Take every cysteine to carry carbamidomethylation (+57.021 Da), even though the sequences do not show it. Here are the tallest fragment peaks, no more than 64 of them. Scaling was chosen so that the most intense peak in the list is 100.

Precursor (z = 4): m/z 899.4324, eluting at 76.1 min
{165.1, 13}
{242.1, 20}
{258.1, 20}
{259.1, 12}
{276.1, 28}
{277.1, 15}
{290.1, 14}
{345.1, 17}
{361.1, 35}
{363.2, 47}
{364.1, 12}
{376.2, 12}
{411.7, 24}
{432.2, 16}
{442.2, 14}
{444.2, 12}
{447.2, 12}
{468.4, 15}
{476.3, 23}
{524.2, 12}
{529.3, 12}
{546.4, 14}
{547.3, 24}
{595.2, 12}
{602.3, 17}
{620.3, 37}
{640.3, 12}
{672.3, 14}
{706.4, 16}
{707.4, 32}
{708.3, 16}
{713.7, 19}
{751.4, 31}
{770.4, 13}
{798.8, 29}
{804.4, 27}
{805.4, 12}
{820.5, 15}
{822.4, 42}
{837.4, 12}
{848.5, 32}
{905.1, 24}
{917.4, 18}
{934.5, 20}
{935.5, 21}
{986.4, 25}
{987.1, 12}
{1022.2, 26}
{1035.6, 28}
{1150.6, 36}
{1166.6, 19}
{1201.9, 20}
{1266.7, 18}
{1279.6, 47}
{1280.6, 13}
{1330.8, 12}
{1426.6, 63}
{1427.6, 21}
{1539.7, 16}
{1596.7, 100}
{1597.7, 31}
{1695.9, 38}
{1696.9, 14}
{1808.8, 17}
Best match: FQSSAVMALQEACEAYLVGLFEDTNLCAIHAK(+8.01), secure, 99%
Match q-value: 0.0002
Protein's organism: Homo sapiens
Assignments:
{165.1, 13} <unassigned>
{242.1, 20} <unassigned>
{258.1, 20} <b2-H2O>
{259.1, 12} <unassigned>
{276.1, 28} <b2>
{277.1, 15} <unassigned>
{290.1, 14} <unassigned>
{345.1, 17} <unassigned>
{361.1, 35} <unassigned>
{363.2, 47} <y3 or b3>
{364.1, 12} <unassigned>
{376.2, 12} <b7++>
{411.7, 24} <b8++>
{432.2, 16} <b4-H2O>
{442.2, 14} <unassigned>
{444.2, 12} <unassigned>
{447.2, 12} <unassigned>
{468.4, 15} <unassigned>
{476.3, 23} <y4>
{524.2, 12} <unassigned>
{529.3, 12} <y5-H2O>
{546.4, 14} <unassigned>
{547.3, 24} <y5>
{595.2, 12} <unassigned>
{602.3, 17} <b6-H2O>
{620.3, 37} <b6>
{640.3, 12} <y11++>
{672.3, 14} <unassigned>
{706.4, 16} <unassigned>
{707.4, 32} <y6>
{708.3, 16} <y6 M+1>
{713.7, 19} <unassigned>
{751.4, 31} <b7>
{770.4, 13} <y13++>
{798.8, 29} <unassigned>
{804.4, 27} <b8-H2O>
{805.4, 12} <unassigned>
{820.5, 15} <y7>
{822.4, 42} <b8>
{837.4, 12} <unassigned>
{848.5, 32} <y15++>
{905.1, 24} <y16++>
{917.4, 18} <b9-H2O or y8-NH3>
{934.5, 20} <y8>
{935.5, 21} <b9>
{986.4, 25} <y17++>
{987.1, 12} <unassigned>
{1022.2, 26} <y18++>
{1035.6, 28} <y9>
{1150.6, 36} <y10>
{1166.6, 19} <y20++>
{1201.9, 20} <y21++>
{1266.7, 18} <y22++>
{1279.6, 47} <y11>
{1280.6, 13} <unassigned>
{1330.8, 12} <y23++>
{1426.6, 63} <y12>
{1427.6, 21} <y12 M+1>
{1539.7, 16} <y13>
{1596.7, 100} <y14>
{1597.7, 31} <y14 M+1>
{1695.9, 38} <y15>
{1696.9, 14} <y15 M+1>
{1808.8, 17} <y16>

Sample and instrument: organism=Homo sapiens. The sample: strain: HEK293 Flp-In T-REx; material: whole cell lysate; medium: SILAC DMEM high glucose with 10% dialyzed FBS; time: 72 h after siRNA transfection; silac mix: TRABD siRNA versus non-targeting siRNA. Proteins were cut into peptides with trypsin. Acquisition details: instrument Orbitrap Ascend, fragmentation HCD. Expect fragment mass errors of up to 0.5 m/z.